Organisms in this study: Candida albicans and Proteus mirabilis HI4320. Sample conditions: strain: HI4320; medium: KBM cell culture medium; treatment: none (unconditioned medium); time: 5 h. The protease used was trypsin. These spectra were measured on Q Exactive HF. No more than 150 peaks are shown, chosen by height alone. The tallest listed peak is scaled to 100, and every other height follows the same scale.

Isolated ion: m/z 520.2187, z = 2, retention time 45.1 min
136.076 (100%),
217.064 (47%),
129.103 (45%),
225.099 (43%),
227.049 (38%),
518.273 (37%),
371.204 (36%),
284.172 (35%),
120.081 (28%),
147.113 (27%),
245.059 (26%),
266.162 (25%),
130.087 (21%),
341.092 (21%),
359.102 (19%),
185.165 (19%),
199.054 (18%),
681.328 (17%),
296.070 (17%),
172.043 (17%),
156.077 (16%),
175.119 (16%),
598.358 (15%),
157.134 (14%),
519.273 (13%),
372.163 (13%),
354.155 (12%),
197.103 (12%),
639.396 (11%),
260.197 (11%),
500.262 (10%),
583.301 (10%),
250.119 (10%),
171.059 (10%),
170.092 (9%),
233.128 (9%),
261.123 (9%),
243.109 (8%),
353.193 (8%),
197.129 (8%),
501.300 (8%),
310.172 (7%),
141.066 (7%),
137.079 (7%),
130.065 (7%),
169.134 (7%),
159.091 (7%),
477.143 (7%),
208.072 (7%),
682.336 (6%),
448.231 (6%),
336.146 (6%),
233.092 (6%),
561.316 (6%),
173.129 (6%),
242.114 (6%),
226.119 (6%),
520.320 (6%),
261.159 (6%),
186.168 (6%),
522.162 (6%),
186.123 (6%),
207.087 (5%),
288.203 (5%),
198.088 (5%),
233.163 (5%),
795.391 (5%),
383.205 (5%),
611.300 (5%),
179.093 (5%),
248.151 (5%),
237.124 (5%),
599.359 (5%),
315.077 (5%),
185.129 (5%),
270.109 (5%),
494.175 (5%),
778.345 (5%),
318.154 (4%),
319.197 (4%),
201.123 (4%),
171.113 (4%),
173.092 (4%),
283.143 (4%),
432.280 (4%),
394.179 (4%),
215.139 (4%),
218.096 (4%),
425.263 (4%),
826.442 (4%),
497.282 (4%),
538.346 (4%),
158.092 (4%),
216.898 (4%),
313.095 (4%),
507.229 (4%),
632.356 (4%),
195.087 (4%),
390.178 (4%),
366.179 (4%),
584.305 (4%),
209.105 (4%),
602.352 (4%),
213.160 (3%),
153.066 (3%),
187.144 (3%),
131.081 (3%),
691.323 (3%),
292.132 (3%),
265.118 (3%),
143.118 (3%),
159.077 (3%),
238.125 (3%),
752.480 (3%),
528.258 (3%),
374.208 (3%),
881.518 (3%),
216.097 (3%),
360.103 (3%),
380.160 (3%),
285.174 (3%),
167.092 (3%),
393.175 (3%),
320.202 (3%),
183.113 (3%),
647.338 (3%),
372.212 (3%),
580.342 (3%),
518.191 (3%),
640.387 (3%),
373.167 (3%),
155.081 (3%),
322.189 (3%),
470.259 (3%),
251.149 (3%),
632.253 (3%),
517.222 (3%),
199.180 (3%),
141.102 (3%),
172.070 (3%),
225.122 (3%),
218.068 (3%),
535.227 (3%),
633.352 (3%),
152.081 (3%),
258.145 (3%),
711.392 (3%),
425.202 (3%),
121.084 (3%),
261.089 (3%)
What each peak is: y1 +K 147.113; y2 +H 284.172; y3 +S 371.204; y4 +F 518.273; b2 +C(pyrocam)T 245.059; b3 +N 359.102; b4 +Y 522.162; y1-H2O 129.103; y1-NH3 130.087; y2-H2O 266.162; y3-H2O 353.193; y4-H2O 500.262; b2-H2O 227.049; b3-H2O 341.092; a2 217.064; a4 494.175; internal-SH-CO 197.103; internal-TN-H2O 198.088; internal-SH-H2O 207.087; internal-TN 216.097; internal-SH 225.099; internal-YFSH 535.227; imm(F) 120.081; imm(Y) 136.076; imm(F) 13C 121.084; imm(Y) 13C 137.079; a2 13C 218.068; y2 13C 285.174; b3 13C 360.103; y4 13C 519.273
Putative peptide: C(pyrocam)TNYFSHK
Est. probability: 0.75
Alternatives: n/a
Measured neutral mass: 1038.423 Da